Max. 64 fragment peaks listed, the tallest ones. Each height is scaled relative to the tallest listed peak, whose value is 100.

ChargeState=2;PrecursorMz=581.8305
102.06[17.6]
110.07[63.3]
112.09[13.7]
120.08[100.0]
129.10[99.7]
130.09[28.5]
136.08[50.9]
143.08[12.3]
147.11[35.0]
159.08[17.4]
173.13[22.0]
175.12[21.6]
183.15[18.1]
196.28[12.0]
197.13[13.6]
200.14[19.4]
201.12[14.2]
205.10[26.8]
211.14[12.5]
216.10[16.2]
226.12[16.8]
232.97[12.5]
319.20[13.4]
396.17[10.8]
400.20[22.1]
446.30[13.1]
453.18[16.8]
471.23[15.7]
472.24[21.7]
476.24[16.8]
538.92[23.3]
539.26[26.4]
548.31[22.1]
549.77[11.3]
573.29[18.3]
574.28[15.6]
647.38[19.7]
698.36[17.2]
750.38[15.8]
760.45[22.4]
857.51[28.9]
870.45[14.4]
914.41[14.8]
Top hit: TGFIPVSIGGSK, 0.90
Explained intensity: 34% | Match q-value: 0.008 | From protein: Phosphomevalonate kinase (ERG8, A6ZMT2) | Observed mass: 1161.646 Da | Order not fixed by the main ion series: T1-G2, I4-P5, S7-S11
What each peak is: 120.08 [imm F] | 129.10 [y1-18] | 130.09 [y1-17] | 147.11 [y1] | 159.08 [b2] | 548.31 [y6] | 647.38 [y7] | 857.51 [y9]

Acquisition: In terms of species, the sample is from Saccharomyces cerevisiae. Conditions of this sample: material: mitochondria; genotype: fmp40 deletion; method: Orbitrap Exploris 480, DDA positive mode. Proteins were cut into peptides with trypsin. Fragmented by HCD.